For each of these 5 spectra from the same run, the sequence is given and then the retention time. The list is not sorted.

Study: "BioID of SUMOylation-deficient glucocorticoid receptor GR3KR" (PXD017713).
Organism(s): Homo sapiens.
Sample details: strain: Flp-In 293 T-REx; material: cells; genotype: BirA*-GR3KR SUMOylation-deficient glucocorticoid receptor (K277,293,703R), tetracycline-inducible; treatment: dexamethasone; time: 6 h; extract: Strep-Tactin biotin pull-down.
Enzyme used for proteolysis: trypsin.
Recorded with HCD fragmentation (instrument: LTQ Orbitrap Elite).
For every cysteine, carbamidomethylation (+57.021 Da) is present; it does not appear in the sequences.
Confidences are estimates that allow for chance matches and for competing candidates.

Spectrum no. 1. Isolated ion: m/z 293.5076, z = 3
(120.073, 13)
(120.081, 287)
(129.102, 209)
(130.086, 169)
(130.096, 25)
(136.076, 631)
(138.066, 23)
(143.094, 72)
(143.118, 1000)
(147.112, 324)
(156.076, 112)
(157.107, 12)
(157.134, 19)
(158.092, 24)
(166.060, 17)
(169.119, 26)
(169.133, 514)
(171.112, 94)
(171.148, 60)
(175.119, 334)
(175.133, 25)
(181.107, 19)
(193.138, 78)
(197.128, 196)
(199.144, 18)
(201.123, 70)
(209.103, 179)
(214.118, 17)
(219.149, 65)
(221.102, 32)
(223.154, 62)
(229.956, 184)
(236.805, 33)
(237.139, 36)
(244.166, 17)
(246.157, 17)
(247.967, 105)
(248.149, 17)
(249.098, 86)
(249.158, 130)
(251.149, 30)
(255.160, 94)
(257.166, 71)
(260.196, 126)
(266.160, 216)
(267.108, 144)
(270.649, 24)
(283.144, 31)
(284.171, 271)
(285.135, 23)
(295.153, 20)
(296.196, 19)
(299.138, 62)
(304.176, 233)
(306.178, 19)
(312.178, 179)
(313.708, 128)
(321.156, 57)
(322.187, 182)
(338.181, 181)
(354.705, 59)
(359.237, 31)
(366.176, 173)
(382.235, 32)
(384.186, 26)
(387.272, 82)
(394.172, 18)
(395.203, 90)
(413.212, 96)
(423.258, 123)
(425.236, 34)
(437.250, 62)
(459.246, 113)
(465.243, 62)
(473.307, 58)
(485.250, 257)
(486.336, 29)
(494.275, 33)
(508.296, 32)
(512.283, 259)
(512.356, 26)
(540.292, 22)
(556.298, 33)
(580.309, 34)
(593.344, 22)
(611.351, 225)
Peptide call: GIPVVEHK
How sure: 99%
What each peak is: y1 147.112; y2 284.171; y3 413.212; y4 512.283; y5 611.351; y5^2 306.178; y6^2 354.705; y6^3 236.805; b2 171.112; y1-H2O 129.102; y1-NH3 130.086; y2-H2O 266.160; y3-H2O 395.203; y4-H2O 494.275; y5-H2O 593.344; a2 143.118; int(PVV) 296.196; int(VEH) 366.176; int(PVVE) 425.236; int(VVEH) 465.243
tR = 16.0 min

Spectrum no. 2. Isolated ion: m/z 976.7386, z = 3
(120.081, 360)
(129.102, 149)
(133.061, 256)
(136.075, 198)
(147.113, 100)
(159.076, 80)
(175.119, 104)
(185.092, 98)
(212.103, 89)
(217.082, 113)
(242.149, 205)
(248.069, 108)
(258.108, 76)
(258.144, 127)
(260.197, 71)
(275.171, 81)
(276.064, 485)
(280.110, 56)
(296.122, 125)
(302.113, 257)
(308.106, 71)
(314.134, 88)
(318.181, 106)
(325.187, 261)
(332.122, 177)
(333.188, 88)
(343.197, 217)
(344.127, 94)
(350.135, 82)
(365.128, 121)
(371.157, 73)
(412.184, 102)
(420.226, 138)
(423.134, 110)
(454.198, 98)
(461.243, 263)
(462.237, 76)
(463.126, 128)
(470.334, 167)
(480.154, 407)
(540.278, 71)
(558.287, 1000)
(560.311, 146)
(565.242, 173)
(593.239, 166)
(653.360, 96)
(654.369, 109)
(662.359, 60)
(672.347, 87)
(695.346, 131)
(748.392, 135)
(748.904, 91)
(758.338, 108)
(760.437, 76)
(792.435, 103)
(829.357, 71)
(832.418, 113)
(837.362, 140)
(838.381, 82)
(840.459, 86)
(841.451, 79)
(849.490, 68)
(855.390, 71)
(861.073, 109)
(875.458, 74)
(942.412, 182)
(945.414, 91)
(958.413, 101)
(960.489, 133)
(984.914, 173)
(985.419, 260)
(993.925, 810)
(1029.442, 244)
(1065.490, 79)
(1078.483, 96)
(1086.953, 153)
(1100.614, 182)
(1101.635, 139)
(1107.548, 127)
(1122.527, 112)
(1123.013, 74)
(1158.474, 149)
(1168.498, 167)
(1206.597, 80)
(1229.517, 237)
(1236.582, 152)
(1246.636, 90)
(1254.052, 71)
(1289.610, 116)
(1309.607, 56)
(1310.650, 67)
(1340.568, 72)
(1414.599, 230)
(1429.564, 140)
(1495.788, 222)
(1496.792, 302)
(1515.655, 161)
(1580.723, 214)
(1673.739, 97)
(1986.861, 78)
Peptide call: DCFGLYGEPSEGTTGQAESSCHPGEQK
How sure: 99%
What each peak is: y1 147.113; y2 275.171; y4 461.243; y5 558.287; y6 695.346; y7 855.390; y8 942.412; y9 1029.442; y10 1158.474; y11 1229.517; y13 1414.599; y14 1515.655; y14^2 758.338; y16 1673.739; y16^2 837.362; y18^2 945.414; y19 1986.861; y19^2 993.925; y21^2 1086.953; y22^2 1168.498; b2 276.064; b3 423.134; b4 480.154; b5 593.239; y1-H2O 129.102; y2-NH3 258.144; y5-H2O 540.278; y12-NH3 1340.568; y19-H2O^2 984.914; y19-NH3^2 985.419; a2 248.069; a5 565.242; int(GT) 159.076; int(PS) 185.092; int(SE) 217.082; int(EQ) 258.108; int(CF-CO) 280.110; int(EPS-H2O) 296.122; int(CF) 308.106; int(EPS) 314.134; int(FGL) 318.181; int(YGE-H2O) 332.122; int(YGE) 350.135; int(CFG) 365.128; int(GEPS) 371.157; int(PGEQ) 412.184; Imm-F 120.081; Imm-Y 136.075
tR = 27.6 min

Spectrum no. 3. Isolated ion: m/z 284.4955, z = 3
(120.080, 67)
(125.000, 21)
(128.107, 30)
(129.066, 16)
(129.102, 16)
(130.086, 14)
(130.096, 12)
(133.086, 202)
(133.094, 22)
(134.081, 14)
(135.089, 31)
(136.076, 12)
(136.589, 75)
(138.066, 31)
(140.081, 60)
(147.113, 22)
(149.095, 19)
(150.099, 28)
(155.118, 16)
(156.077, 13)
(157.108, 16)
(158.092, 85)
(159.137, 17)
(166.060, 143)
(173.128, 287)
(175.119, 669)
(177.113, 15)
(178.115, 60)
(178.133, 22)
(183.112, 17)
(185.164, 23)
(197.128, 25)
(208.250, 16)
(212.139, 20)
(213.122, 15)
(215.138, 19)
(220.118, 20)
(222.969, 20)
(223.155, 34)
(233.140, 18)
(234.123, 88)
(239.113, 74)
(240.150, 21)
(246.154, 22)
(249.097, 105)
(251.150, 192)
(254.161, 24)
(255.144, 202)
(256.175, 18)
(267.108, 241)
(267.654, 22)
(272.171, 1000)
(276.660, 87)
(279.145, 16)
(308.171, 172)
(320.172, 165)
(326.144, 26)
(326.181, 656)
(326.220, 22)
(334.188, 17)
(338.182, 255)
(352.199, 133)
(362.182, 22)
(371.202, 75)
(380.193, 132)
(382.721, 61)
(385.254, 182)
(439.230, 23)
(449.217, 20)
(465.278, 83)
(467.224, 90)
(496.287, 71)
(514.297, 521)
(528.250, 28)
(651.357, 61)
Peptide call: SIHEIPR
How sure: 99%
What each peak is: y1 175.119; y2 272.171; y2^2 136.589; y3 385.254; y4 514.297; y5 651.357; y5^2 326.181; y6^2 382.721; b3 338.182; b4 467.224; y1-H2O 157.108; y1-NH3 158.092; y2-H2O 254.161; y2-NH3 255.144; y4-H2O 496.287; b2-H2O 183.112; b3-H2O 320.172; b4-H2O 449.217; a2 173.128; a4 439.230; int(IH-CO) 223.155; int(HE-CO) 239.113; int(HE-H2O) 249.097; int(IH) 251.150; int(HE) 267.108; int(IHE-H2O) 362.182; int(IHE) 380.193
tR = 14.3 min

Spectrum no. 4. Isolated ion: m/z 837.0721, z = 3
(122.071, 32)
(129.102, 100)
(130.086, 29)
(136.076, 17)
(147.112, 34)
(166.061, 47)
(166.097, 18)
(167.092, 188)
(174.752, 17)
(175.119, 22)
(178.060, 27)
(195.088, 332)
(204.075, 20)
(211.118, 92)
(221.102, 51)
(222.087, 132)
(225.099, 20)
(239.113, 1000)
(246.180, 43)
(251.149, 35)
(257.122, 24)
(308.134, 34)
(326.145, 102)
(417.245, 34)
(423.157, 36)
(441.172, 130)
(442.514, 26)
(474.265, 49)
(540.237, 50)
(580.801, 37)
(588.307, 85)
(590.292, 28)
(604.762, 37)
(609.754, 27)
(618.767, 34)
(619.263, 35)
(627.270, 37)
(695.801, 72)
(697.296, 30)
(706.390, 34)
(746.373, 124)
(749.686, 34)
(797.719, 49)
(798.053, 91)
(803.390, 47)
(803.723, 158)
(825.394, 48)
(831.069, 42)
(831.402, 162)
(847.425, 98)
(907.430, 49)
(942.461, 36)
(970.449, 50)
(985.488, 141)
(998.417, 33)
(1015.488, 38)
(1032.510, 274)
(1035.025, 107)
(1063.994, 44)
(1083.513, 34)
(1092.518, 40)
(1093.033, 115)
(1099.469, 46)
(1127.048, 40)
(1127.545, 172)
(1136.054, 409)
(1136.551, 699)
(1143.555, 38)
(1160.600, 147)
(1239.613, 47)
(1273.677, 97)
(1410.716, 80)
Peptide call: THSDVSSEQQHLKGQTGTNGGNVK
How sure: 99%
What each peak is: y1 147.112; y2 246.180; y4 417.245; y5 474.265; y6 588.307; y8 746.373; y9 847.425; y11 1032.510; y12 1160.600; y12^2 580.801; y13 1273.677; y19^2 985.488; y20^2 1035.025; y21^2 1092.518; y22^2 1136.054; y23^3 803.390; b2 239.113; b3 326.145; b4 441.172; b5 540.237; b6 627.270; b10 1099.469; b11^2 618.767; y1-H2O 129.102; y1-NH3 130.086; y11-NH3 1015.488; y12-NH3 1143.555; y21-H2O^2 1083.513; y22-H2O^2 1127.048; y22-NH3^2 1127.545; b2-H2O 221.102; b3-H2O 308.134; b4-H2O 423.157; b11-H2O^2 609.754; a2 211.118; parent-H2O^3 831.069; parent-NH3^3 831.402; int(HS) 225.099; int(HL) 251.149; int(QQ) 257.122; b11^2 isotope 619.263; y22^2 isotope 1136.551
tR = 13.7 min

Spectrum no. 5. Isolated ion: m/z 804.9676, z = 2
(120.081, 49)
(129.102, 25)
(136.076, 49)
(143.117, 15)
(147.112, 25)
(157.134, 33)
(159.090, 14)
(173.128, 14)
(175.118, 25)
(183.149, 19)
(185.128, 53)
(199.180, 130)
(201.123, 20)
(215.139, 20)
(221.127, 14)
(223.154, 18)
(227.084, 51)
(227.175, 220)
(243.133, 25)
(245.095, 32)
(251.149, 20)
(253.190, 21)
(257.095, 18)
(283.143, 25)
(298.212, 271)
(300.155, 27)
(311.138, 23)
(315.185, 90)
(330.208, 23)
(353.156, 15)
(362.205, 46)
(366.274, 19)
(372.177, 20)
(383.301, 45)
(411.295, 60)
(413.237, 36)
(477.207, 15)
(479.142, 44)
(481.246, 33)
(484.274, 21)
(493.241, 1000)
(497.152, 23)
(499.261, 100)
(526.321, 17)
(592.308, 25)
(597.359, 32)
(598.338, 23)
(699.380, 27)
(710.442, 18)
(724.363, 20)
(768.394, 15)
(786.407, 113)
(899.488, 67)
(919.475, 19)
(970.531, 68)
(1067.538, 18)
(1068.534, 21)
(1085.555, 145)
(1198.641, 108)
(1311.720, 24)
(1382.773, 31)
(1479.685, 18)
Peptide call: ILALLDALSTVHSQK
How sure: 99%
What each peak is: y1 147.112; y3 362.205; y4 499.261; y6 699.380; y7 786.407; y8 899.488; y9 970.531; y10 1085.555; y11 1198.641; y12 1311.720; y13 1382.773; b2 227.175; b3 298.212; b4 411.295; b7 710.442; y1-H2O 129.102; y4-H2O 481.246; y7-H2O 768.394; y10-H2O 1067.538; y10-NH3 1068.534; a2 199.180; a4 383.301; int(LA-CO) 157.134; int(LS-CO) 173.128; int(LA) 185.128; int(LS) 201.123; int(LDA) 300.155; int(HSQ) 353.156; int(ALLD) 413.237
tR = 43.7 min